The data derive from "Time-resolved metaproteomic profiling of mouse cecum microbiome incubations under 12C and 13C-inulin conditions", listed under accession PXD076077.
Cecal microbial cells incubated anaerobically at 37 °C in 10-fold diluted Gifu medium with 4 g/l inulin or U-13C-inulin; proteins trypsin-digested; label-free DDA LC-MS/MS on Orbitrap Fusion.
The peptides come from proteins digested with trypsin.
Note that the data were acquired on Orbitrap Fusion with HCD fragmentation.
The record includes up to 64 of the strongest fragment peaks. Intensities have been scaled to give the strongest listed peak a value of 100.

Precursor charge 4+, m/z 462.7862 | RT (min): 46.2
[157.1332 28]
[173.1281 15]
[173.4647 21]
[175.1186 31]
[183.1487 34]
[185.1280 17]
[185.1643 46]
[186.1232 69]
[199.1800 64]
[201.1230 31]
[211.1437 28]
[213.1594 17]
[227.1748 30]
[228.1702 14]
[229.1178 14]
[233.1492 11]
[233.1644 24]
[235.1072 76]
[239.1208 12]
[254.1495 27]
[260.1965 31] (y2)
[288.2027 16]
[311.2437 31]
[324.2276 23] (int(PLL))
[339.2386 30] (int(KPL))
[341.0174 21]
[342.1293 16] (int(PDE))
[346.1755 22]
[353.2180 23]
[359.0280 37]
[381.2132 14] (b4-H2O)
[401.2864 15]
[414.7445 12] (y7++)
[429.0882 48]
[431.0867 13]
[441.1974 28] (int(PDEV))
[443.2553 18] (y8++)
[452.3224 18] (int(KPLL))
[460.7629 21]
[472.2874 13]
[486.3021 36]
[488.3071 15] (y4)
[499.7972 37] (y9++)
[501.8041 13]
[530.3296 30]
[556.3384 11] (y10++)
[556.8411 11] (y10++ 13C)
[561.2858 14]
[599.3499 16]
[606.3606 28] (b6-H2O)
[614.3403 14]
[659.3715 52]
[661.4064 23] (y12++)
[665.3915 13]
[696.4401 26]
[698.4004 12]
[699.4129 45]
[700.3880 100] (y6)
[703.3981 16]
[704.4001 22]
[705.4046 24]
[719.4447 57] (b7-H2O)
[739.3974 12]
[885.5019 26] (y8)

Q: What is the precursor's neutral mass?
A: Subtract 1.00728 from the m/z and multiply the result by 4: 1847.116 Da.

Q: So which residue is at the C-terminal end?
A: It is lysine (K).

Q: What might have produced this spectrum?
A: EGIVKPLLLGKPDEVIK
Reliability: 99%
Could also be: n/a

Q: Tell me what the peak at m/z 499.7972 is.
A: Identity of m/z 499.7972: y9++ - the last 9 residues (LGKPDEVIK), charge 2+.

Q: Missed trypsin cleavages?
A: Zero missed sites.

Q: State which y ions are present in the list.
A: y2, y4, y6, y7, y8, y9, y10 and y12.